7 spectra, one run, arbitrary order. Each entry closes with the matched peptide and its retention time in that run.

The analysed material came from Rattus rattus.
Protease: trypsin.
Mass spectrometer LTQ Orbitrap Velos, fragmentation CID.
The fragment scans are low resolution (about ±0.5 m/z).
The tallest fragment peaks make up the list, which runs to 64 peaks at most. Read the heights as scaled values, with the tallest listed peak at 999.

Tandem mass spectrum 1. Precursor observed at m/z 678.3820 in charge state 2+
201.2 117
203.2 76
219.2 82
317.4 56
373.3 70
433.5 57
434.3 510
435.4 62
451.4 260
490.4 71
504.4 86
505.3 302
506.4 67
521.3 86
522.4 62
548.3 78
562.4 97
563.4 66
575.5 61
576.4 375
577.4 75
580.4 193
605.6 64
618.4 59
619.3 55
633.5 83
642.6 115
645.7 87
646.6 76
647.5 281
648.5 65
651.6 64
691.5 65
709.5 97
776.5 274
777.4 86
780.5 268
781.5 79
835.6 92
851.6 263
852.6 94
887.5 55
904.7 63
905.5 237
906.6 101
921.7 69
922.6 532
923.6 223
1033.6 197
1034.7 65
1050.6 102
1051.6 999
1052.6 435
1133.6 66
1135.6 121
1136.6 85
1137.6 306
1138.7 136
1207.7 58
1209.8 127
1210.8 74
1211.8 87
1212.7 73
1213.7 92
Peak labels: 433.5 [y1-H2O]; 434.3 [b1]; 435.4 [b1 iso1]; 451.4 [y1]; 505.3 [b2]; 506.4 [b2 iso1]; 548.3 [a3]; 562.4 [y2-H2O]; 576.4 [b3]; 577.4 [b3 iso1]; 580.4 [y2]; 647.5 [b4]; 648.5 [b4 iso1]; 691.5 [y3-H2O]; 709.5 [y3]; 776.5 [b5]; 777.4 [b5 iso1]; 780.5 [y4]; 781.5 [y4 iso1]; 851.6 [y5]; 852.6 [y5 iso1]; 887.5 [b6-H2O]; 904.7 [y6-H2O]; 905.5 [b6]; 906.6 [b6 iso1]; 922.6 [y6]; 923.6 [y6 iso1]
Assignment: [iTRAQ8plex]-EAAAEEK[iTRAQ8plex]
Probability correct: 99%
RT (min): 12.3

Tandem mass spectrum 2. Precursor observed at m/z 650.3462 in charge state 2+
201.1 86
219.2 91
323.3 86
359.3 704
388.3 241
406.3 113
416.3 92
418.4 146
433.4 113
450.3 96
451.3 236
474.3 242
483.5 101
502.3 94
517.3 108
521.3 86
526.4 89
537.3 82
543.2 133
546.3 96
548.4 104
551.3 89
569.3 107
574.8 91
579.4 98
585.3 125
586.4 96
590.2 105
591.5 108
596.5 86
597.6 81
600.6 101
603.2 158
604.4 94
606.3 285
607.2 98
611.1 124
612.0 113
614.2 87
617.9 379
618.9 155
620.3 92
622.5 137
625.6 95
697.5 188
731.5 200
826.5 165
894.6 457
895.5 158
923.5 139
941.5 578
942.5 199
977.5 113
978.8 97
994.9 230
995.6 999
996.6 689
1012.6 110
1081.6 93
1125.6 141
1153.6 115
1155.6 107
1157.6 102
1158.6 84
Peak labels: 359.3 [y3]; 406.3 [b1]; 474.3 [y4]; 569.3 [b2]; 603.2 [y5]; 697.5 [b3]; 731.5 [y6]; 826.5 [b4]; 894.6 [y7]; 895.5 [y7 iso1]; 923.5 [b5-H2O]; 941.5 [b5]; 942.5 [b5 iso1]; 995.6 [b6-NH3]; 996.6 [b6-NH3 iso1]; 1012.6 [b6]; 1125.6 [b7]
Assignment: [iTRAQ8plex]-TYQEDALR
Probability correct: 99%
RT (min): 23.6

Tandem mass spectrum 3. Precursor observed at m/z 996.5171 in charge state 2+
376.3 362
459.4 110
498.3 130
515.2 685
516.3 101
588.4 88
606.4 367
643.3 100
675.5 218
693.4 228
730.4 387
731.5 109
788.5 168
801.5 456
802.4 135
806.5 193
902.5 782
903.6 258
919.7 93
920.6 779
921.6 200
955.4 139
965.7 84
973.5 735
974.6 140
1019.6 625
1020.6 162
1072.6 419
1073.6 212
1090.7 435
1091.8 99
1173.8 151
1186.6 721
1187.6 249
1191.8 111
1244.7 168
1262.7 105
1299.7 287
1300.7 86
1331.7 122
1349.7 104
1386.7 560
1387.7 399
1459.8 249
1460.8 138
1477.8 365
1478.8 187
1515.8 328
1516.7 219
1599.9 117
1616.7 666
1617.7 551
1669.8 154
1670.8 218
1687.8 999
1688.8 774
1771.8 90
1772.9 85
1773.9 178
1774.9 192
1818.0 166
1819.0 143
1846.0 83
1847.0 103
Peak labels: 376.3 [b1]; 459.4 [b2-H2O]; 498.3 [y5-NH3]; 515.2 [y5]; 516.3 [y5 iso1]; 588.4 [b3-H2O]; 606.4 [b3]; 643.3 [y6]; 675.5 [b4-H2O]; 693.4 [b4]; 730.4 [y7]; 731.5 [y7 iso1]; 788.5 [b5-H2O]; 801.5 [y8]; 802.4 [y8 iso1]; 806.5 [b5]; 902.5 [y9]; 920.6 [b6]; 921.6 [b6 iso1]; 955.4 [y10-H2O]; 973.5 [y10]; 974.6 [y10 iso1]; 1019.6 [b7]; 1020.6 [b7 iso1]; 1072.6 [y11]; 1090.7 [b8]; 1091.8 [b8 iso1]; 1173.8 [b9-H2O]; 1186.6 [y12]; 1187.6 [y12 iso1]; 1191.8 [b9]; 1244.7 [b10-H2O]; 1262.7 [b10]; 1299.7 [y13]; 1300.7 [y13 iso1]; 1331.7 [b11-H2O]; 1349.7 [b11]; 1386.7 [y14]; 1387.7 [y14 iso1]; 1459.8 [b12-H2O]; 1477.8 [b12]; 1478.8 [b12 iso1]; 1515.8 [y15]; 1516.7 [y15 iso1]; 1599.9 [y16-NH3]; 1616.7 [y16]; 1617.7 [y16 iso1]; 1818.0 [b16]; 1819.0 [b16 iso1]
Assignment: [iTRAQ8plex]-ATESLNVATASQPGADR
Probability correct: 99%
RT (min): 45.0

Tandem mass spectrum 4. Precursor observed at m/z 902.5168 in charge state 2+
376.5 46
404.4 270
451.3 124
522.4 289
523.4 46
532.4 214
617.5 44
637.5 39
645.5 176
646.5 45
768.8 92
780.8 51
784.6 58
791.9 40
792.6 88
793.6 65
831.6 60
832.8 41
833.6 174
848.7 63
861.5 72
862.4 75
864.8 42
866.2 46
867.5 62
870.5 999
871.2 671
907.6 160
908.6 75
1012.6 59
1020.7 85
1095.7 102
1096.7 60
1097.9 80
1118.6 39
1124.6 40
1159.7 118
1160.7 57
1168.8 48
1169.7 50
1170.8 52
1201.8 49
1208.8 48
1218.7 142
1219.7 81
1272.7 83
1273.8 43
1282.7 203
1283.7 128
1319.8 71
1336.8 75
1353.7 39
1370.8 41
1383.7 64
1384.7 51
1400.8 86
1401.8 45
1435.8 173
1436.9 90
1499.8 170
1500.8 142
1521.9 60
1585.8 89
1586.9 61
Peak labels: 376.5 [a1]; 404.4 [b1]; 451.3 [y1]; 522.4 [y2]; 523.4 [y2 iso1]; 532.4 [b2]; 617.5 [a3]; 637.5 [y3]; 645.5 [b3]; 646.5 [b3 iso1]; 792.6 [b4]; 907.6 [b5]; 908.6 [b5 iso1]; 1012.6 [y6]; 1020.7 [b6]; 1159.7 [y7]; 1160.7 [y7 iso1]; 1272.7 [y8]; 1273.8 [y8 iso1]; 1282.7 [b8]; 1283.7 [b8 iso1]; 1336.8 [b9-NH3]; 1353.7 [b9]; 1383.7 [y9-NH3]; 1384.7 [y9-NH3 iso1]; 1400.8 [y9]; 1401.8 [y9 iso1]
Assignment: [iTRAQ8plex]-VQIFDLM[Oxidation]DAK[iTRAQ8plex]
Probability correct: 90%
RT (min): 69.9

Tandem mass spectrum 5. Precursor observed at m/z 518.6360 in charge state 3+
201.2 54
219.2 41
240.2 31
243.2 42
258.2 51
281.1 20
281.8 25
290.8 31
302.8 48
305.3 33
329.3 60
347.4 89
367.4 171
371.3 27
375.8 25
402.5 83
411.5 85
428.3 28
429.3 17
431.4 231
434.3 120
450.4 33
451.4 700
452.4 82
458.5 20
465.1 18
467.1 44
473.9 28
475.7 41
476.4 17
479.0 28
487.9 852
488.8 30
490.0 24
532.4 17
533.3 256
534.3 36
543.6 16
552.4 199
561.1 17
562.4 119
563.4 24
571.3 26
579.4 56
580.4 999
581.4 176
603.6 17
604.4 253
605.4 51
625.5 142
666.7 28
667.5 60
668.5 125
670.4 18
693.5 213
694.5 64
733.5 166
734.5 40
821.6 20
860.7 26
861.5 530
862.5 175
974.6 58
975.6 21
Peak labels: 290.8 [y2^2]; 347.4 [y3^2]; 367.4 [b4^2]; 411.5 [y4^2]; 431.4 [b5^2]; 434.3 [b1]; 451.4 [y1]; 452.4 [y1 iso1]; 487.9 [b6^2]; 533.3 [b2]; 534.3 [b2 iso1]; 562.4 [y2-H2O]; 580.4 [y2]; 581.4 [y2 iso1]; 604.4 [b3]; 605.4 [b3 iso1]; 693.5 [y3]; 694.5 [y3 iso1]; 733.5 [b4]; 734.5 [b4 iso1]; 821.6 [y4]; 861.5 [b5]; 862.5 [b5 iso1]; 974.6 [b6]; 975.6 [b6 iso1]
Assignment: [iTRAQ8plex]-EVAEQLEK[iTRAQ8plex]
Probability correct: 99%
RT (min): 45.6

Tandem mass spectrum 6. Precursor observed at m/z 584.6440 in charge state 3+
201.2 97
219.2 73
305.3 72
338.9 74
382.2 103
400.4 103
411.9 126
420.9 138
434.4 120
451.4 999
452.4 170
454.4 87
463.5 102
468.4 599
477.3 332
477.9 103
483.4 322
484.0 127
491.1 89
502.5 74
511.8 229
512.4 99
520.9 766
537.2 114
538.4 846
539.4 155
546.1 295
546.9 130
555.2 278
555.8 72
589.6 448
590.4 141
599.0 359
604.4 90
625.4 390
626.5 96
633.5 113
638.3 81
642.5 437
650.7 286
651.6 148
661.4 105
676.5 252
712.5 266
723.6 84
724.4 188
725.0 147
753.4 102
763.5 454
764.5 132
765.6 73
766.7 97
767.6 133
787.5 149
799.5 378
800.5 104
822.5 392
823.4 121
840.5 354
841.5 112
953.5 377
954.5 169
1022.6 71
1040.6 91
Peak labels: 400.4 [y5^2]; 411.9 [b5-H2O^2]; 420.9 [b5^2]; 434.4 [b1 or y1-NH3]; 451.4 [y1]; 452.4 [y1 iso1]; 468.4 [b6-H2O^2]; 477.3 [b6^2]; 511.8 [b7-H2O^2]; 520.9 [b7^2]; 538.4 [y2]; 539.4 [y2 iso1]; 599.0 [b9-H2O^2]; 625.4 [y3]; 626.5 [y3 iso1]; 638.3 [b3]; 642.5 [b10-H2O^2]; 712.5 [y4]; 753.4 [b4]; 799.5 [y5]; 800.5 [y5 iso1]; 822.5 [b5-H2O]; 823.4 [b5-H2O iso1]; 840.5 [b5]; 841.5 [b5 iso1]; 953.5 [b6]; 954.5 [b6 iso1]; 1022.6 [b7-H2O]; 1040.6 [b7]
Assignment: [iTRAQ8plex]-EGFDSISSSSK[iTRAQ8plex]
Probability correct: 99%
RT (min): 43.9

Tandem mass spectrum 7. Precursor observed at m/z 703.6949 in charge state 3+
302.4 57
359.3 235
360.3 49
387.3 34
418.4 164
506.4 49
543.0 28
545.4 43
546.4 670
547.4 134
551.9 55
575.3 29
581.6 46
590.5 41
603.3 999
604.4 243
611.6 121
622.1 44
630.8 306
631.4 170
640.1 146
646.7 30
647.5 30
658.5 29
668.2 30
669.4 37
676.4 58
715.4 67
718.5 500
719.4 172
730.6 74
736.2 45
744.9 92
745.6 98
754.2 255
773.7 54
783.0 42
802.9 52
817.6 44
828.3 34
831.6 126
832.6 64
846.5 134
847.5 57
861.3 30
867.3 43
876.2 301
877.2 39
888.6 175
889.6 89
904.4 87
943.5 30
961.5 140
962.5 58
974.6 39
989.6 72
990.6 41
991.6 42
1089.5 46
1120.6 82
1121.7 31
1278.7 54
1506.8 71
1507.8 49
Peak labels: 302.4 [y5^2]; 359.3 [y3]; 360.3 [y3 iso1]; 418.4 [b1]; 506.4 [y4]; 546.4 [b2]; 547.4 [b2 iso1]; 603.3 [y5 or y11^2]; 611.6 [b9^2]; 630.8 [b10-H2O^2]; 640.1 [b10^2]; 718.5 [y6]; 719.4 [y6 iso1]; 730.6 [b4]; 744.9 [b12-H2O^2]; 754.2 [b12^2]; 817.6 [b5]; 831.6 [y7]; 832.6 [y7 iso1]; 846.5 [y16^2]; 876.2 [b14^2]; 888.6 [y8]; 889.6 [y8 iso1]; 974.6 [b7-NH3]; 989.6 [y9]; 990.6 [y9 iso1]; 991.6 [b7]; 1120.6 [b8]; 1121.7 [b8 iso1]; 1278.7 [b10]; 1506.8 [b12]; 1507.8 [b12 iso1]
Assignment: [iTRAQ8plex]-LQPSSSSETGLDPFPSR
Probability correct: 99%
RT (min): 62.4